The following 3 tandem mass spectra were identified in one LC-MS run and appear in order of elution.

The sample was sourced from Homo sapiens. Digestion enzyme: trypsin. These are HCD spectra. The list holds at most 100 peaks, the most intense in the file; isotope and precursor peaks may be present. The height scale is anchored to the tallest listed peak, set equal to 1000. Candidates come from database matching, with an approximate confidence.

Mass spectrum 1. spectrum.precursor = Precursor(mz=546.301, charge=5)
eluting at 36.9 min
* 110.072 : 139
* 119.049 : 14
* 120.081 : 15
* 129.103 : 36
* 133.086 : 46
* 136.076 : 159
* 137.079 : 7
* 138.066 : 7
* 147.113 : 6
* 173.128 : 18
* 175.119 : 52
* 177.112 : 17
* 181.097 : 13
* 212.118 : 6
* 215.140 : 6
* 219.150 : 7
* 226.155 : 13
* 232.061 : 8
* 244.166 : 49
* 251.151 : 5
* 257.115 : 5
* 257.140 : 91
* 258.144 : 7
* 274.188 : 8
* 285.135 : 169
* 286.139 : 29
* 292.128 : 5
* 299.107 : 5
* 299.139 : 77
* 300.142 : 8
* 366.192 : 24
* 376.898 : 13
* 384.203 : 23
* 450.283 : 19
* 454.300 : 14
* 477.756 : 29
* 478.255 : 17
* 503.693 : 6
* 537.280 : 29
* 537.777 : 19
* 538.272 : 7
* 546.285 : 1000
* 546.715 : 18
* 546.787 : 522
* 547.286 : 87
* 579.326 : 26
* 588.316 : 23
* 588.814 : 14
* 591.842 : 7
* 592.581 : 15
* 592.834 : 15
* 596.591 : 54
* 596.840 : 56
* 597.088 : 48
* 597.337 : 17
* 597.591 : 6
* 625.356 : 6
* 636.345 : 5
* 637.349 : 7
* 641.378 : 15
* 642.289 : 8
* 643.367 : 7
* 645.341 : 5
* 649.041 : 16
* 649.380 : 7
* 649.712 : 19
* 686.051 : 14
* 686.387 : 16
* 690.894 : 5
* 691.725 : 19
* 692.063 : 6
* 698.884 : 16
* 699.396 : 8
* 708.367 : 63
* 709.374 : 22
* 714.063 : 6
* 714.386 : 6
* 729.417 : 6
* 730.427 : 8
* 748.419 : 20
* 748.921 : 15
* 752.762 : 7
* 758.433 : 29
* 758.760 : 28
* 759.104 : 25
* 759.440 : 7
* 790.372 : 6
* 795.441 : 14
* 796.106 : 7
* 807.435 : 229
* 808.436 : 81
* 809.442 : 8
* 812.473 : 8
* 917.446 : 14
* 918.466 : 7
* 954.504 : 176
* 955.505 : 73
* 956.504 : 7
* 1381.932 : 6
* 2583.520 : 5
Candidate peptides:
* YYQSLQAHLKVDVYGRSHKPLPK | 0.99
Modified residues: none
Precursor neutral mass: 2726.469 Da
Annotation: 110.072 is immonium H, 129.103 is y1-H2O, 136.076 is immonium Y, 137.079 is immonium Y 13C, 147.113 is y1, 226.155 is y2-H2O, 244.166 is y2, 299.139 is a2, 300.142 is a2 13C, 450.283 is internal AHLK, 454.300 is y4, 591.842 is y10^2+, 625.356 is y16^3+, 641.378 is y11^2+, 649.041 is y17^3+, 649.380 is y17^3+ 13C, 691.725 is y18^3+, 692.063 is y18^3+ 13C, 698.884 is y12^2+, 729.417 is y19^3+, 748.419 is y13^2+, 748.921 is y13^2+ 13C, 758.433 is y20^3+, 812.473 is y14^2+

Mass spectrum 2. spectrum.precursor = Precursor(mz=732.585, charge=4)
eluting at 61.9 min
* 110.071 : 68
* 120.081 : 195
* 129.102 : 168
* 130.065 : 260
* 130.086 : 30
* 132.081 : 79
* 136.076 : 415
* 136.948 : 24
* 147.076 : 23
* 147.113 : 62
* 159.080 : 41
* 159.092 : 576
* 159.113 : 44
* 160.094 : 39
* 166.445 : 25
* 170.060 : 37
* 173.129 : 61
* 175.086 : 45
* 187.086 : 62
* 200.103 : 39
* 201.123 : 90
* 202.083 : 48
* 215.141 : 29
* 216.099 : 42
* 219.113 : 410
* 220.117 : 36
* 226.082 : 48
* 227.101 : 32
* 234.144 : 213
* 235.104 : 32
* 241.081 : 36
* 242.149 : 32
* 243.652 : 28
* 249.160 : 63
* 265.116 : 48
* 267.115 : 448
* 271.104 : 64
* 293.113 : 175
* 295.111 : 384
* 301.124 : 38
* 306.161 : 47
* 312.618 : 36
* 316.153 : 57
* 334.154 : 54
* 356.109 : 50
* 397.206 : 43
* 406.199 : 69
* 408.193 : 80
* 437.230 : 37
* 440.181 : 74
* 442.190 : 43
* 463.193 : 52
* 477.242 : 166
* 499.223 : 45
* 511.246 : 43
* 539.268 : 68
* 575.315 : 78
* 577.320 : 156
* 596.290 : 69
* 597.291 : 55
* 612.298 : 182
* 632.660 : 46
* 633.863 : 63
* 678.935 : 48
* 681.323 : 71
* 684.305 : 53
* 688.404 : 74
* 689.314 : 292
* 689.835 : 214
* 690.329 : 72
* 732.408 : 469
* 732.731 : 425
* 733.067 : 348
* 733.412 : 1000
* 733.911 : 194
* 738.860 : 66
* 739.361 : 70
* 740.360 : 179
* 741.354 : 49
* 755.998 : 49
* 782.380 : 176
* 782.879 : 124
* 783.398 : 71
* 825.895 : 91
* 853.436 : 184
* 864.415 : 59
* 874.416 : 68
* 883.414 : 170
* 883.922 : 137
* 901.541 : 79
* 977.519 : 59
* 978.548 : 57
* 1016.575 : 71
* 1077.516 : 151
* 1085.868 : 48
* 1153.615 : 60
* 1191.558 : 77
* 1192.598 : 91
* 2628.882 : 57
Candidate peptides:
* YMIYEFWENSSVWNSHLQTNYSK selected as M+1 | 0.85
* something unlisted | 0.15
Modified residues: none
Precursor neutral mass: 2926.311 Da (M+1 peak)
Annotation: 110.071 is immonium H, 120.081 is immonium F, 129.102 is y1-H2O, 130.086 is y1-NH3, 136.076 is immonium Y, 147.113 is y1, 159.092 is immonium W, 160.094 is immonium W 13C, 202.083 is internal NS, 216.099 is internal TN, 234.144 is y2, 242.149 is internal LQ, 265.116 is internal YE-CO, 267.115 is a2, 293.113 is internal YE, 295.111 is b2, 306.161 is internal FW-CO, 334.154 is internal FW, 397.206 is y3, 406.199 is internal IYE, 408.193 is b3, 440.181 is internal YEF, 463.193 is internal EFW, 511.246 is y4, 539.268 is y9^2+, 596.290 is y10^2+, 612.298 is y5, 738.860 is y12^2+, 739.361 is y12^2+ 13C, 740.360 is y6, 782.380 is y13^2+, 782.879 is y13^2+ 13C, 825.895 is y14^2+, 853.436 is y7, 874.416 is y15-NH3^2+, 1077.516 is y9, 1191.558 is y10

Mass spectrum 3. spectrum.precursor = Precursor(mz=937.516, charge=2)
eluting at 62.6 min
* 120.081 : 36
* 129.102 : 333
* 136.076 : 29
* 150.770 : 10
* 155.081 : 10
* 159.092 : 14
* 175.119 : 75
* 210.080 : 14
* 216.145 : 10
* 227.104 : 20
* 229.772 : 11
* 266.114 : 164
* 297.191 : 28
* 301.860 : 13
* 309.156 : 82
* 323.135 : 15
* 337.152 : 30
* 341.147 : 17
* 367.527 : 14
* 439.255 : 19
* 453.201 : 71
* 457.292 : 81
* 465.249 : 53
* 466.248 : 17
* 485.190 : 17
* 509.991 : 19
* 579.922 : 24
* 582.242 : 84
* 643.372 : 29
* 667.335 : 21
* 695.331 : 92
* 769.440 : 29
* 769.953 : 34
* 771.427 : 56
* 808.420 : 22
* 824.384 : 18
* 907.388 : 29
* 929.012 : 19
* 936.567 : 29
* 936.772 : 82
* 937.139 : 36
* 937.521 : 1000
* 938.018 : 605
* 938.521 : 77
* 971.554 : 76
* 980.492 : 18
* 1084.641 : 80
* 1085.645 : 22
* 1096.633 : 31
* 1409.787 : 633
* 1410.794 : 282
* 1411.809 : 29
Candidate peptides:
* [Gln->pyro-Glu]-QGPAKPEVLSIQWPGKR | 0.99
Modified residues: cyclisation to pyroglutamate on the N-terminus
Precursor neutral mass: 1873.017 Da
Annotation: 155.081 is internal GP, 159.092 is immonium W, 175.119 is y1, 227.104 is internal PE, 266.114 is b3, 297.191 is internal PAK, 309.156 is a4, 337.152 is b4, 439.255 is internal PEVL, 457.292 is y4, 465.249 is b5, 466.248 is b5 13C, 643.372 is y5, 769.440 is y13^2+, 771.427 is y6, 929.012 is precursor-NH3^2+, 937.521 is precursor^2+, 938.018 is precursor^2+ 13C, 938.521 is precursor^2+ 13C2, 971.554 is y8, 1084.641 is y9, 1085.645 is y9 13C, 1409.787 is y12, 1410.794 is y12 13C, 1411.809 is y12 13C2